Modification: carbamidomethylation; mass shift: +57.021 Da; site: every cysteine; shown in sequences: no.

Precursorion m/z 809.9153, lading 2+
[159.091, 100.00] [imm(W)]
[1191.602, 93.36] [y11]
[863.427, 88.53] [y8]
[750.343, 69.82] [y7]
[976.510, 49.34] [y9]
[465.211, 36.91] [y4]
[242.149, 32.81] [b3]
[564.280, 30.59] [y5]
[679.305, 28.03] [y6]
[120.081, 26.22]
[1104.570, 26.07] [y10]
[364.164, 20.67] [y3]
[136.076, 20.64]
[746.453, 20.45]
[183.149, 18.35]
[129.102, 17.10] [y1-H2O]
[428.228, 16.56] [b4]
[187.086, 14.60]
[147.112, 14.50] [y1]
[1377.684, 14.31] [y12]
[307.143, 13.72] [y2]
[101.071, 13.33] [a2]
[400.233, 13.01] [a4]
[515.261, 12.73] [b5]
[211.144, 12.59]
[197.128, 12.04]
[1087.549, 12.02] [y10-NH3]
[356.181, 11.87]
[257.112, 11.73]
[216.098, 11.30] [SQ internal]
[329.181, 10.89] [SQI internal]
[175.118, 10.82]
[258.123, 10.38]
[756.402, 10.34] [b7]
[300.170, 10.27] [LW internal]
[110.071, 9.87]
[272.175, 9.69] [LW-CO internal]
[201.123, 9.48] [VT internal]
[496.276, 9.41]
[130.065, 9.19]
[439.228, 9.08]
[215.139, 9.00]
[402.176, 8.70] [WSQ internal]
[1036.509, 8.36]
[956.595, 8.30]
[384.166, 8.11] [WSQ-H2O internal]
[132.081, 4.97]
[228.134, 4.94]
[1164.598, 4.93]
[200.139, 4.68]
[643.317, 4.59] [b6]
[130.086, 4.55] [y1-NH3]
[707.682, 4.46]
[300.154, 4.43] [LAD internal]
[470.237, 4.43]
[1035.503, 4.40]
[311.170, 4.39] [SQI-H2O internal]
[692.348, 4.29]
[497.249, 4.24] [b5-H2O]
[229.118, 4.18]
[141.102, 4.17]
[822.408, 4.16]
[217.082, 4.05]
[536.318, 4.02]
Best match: GALWSQILADVTGCK - 0.99
Formula: C71H115N19O22S | Calculated mass: 1617.8185 Da | Precursor error: -1.5 ppm | Cleavages seen: 12 of 14 | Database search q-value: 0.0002 | Measured neutral mass: 1617.816 Da | Stretches of unproven order: G1-L3

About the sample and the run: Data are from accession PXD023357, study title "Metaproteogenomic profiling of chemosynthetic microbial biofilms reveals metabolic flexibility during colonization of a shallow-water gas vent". Proteins extracted in Laemmli buffer with DTT, sonication, 95 °C, then urea; SDS-PAGE in-gel tryptic digest; label-free nanoLC-MS/MS on C18 with Q Exactive HF, data-dependent top-20 HCD; X!Tandem search against metagenomes. Experimental condition: organism: microbial mat metagenome (Epsilon- and Gammaproteobacteria); material: filamentous microbial biofilm; setting: shallow-water marine gas vent, about 3 m depth; extract: total protein, Laemmli buffer and urea, in-gel trypsin digest; method: label-free nanoLC-MS/MS, C18, Q Exactive HF, data-dependent acquisition. Protein digestion was performed with trypsin.